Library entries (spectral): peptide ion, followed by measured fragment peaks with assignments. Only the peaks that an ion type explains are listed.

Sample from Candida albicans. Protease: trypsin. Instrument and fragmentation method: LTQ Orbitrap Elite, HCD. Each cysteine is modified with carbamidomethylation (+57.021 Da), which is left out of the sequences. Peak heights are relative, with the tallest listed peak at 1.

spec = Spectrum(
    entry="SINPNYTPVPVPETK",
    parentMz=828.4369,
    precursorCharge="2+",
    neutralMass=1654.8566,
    ms2=[
    (474.259, 1.000, "y4"),
    (670.381, 0.653, "y6"),
    (173.130, 0.630, "a2"),
    (866.504, 0.572, "y8"),
    (129.103, 0.469, "y1-H2O"),
    (201.125, 0.391, "b2"),
    (248.162, 0.250, "y2"),
    (967.552, 0.238, "y9"),
    (1342.716, 0.196, "y12 13C"),
    (375.169, 0.179, "int. PNY"),
    (147.114, 0.179, "y1"),
    (1341.716, 0.174, "y12"),
    (315.169, 0.154, "b3"),
    (476.214, 0.152, "int. PNYT"),
    (1130.613, 0.124, "y10"),
    (328.153, 0.096, "int. PET"),
    (136.076, 0.088, "Imm-Y"),
    (456.249, 0.085, "y4-H2O"),
    (130.087, 0.083, "y1-NH3"),
    (393.254, 0.064, "int. PVPV")
]
)
Confidence: high, 99%

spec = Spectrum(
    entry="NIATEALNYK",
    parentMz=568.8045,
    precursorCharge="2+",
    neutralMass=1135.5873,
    ms2=[
    (200.140, 1.000, "a2"),
    (136.076, 0.581, "Imm-Y"),
    (129.103, 0.287, "y1-H2O"),
    (228.135, 0.269, "b2"),
    (147.114, 0.223, "y1"),
    (909.472, 0.218, "y8"),
    (310.178, 0.150, "y2"),
    (424.222, 0.128, "y3"),
    (130.087, 0.113, "y1-NH3"),
    (102.056, 0.105, "Imm-E"),
    (838.435, 0.105, "y7"),
    (608.340, 0.091, "y5"),
    (299.173, 0.084, "b3"),
    (537.301, 0.071, "y4"),
    (892.447, 0.069, "y8-NH3"),
    (302.136, 0.063, "int. ATE"),
    (373.174, 0.063, "int. ATEA")
]
)
Confidence: high, 99%

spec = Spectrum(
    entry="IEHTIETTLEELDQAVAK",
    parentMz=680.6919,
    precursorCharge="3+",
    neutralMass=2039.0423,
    ms2=[
    (631.345, 1.000, "y6"),
    (218.151, 0.843, "y2"),
    (102.056, 0.747, "Imm-E"),
    (744.428, 0.684, "y7"),
    (873.472, 0.677, "y8"),
    (1002.517, 0.657, "y9"),
    (907.456, 0.628, "b8-H2O"),
    (481.243, 0.516, "b4"),
    (723.372, 0.492, "b6"),
    (215.140, 0.489, "a2"),
    (147.114, 0.459, "y1"),
    (315.132, 0.458, "int. DQA"),
    (516.317, 0.416, "y5"),
    (243.135, 0.401, "b2"),
    (129.103, 0.390, "y1-H2O"),
    (388.258, 0.374, "y4"),
    (317.220, 0.369, "y3"),
    (244.094, 0.346, "int. DQ"),
    (110.072, 0.333, "Imm-H"),
    (925.466, 0.327, "b8"),
    (380.195, 0.313, "b3"),
    (130.087, 0.303, "y1-NH3"),
    (463.233, 0.299, "b8²⁺"),
    (806.407, 0.299, "b7-H2O"),
    (594.328, 0.298, "b5"),
    (259.094, 0.286, "int. EE"),
    (576.318, 0.269, "b5-H2O"),
    (824.419, 0.256, "b7"),
    (499.292, 0.221, "y5-NH3"),
    (1020.541, 0.208, "b9-H2O"),
    (357.178, 0.198, "int. LDQ"),
    (454.231, 0.191, "b8-H2O²⁺"),
    (984.507, 0.177, "y9-H2O"),
    (239.115, 0.175, "int. HT"),
    (428.216, 0.167, "int. LDQA"),
    (241.083, 0.162, "int. EE-H2O"),
    (1167.597, 0.147, "b10"),
    (414.200, 0.132, "int. DQAV"),
    (101.072, 0.123, "Imm-Q"),
    (1296.639, 0.122, "b11"),
    (229.119, 0.117, "int. LD"),
    (299.174, 0.115, "int. QAV"),
    (267.110, 0.112, "int. EH"),
    (372.178, 0.108, "int. LEE"),
    (231.099, 0.106, "int. ET"),
    (213.088, 0.106, "int. ET-H2O"),
    (200.141, 0.099, "y2-H2O"),
    (855.454, 0.096, "y8-H2O")
]
)
Confidence: high, 99%

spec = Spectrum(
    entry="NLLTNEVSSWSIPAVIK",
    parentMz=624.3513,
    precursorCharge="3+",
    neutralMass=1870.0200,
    ms2=[
    (159.093, 1.000, "Imm-W"),
    (527.359, 0.526, "y5"),
    (129.103, 0.463, "y1-H2O"),
    (200.141, 0.423, "a2"),
    (147.114, 0.385, "y1"),
    (268.167, 0.301, "int. PAV"),
    (228.136, 0.276, "b2"),
    (130.087, 0.257, "y1-NH3"),
    (727.479, 0.221, "y7"),
    (260.198, 0.192, "y2"),
    (102.056, 0.163, "Imm-E"),
    (539.285, 0.150, "b5-NH3"),
    (341.221, 0.130, "b3"),
    (381.252, 0.120, "int. IPAV"),
    (345.142, 0.087, "int. TNE"),
    (640.440, 0.084, "y6"),
    (359.267, 0.083, "y3")
]
)
Confidence: high, 99%

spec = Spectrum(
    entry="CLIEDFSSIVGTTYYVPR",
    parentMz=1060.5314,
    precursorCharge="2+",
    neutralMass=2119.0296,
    ms2=[
    (246.128, 1.000, "a2"),
    (274.124, 0.844, "b2"),
    (175.120, 0.608, "y1"),
    (1055.559, 0.528, "y9"),
    (956.490, 0.522, "y8"),
    (136.076, 0.481, "Imm-Y"),
    (272.173, 0.472, "y2"),
    (120.081, 0.408, "Imm-F"),
    (1342.719, 0.343, "y12"),
    (387.209, 0.316, "b3"),
    (1605.786, 0.243, "y14 13C"),
    (1255.665, 0.209, "y11"),
    (255.147, 0.159, "y2-NH3"),
    (1489.760, 0.157, "y13"),
    (133.044, 0.149, "a1"),
    (1604.776, 0.149, "y14"),
    (1168.649, 0.136, "y10")
]
)
Confidence: high, 99%

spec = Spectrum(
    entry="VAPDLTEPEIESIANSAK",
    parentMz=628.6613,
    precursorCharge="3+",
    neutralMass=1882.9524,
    ms2=[
    (171.114, 1.000, "b2"),
    (143.119, 0.871, "a2"),
    (272.162, 0.679, "int. SIA"),
    (690.383, 0.373, "y7"),
    (819.425, 0.365, "y8"),
    (490.265, 0.332, "y5"),
    (556.266, 0.231, "int. PDLTE"),
    (102.056, 0.210, "Imm-E"),
    (326.174, 0.209, "int. PDL"),
    (129.103, 0.160, "y1-H2O"),
    (932.512, 0.157, "y9"),
    (147.114, 0.141, "y1"),
    (603.351, 0.120, "y6"),
    (419.227, 0.116, "y4"),
    (305.185, 0.109, "y3"),
    (201.124, 0.091, "y2-NH3")
]
)
Confidence: high, 99%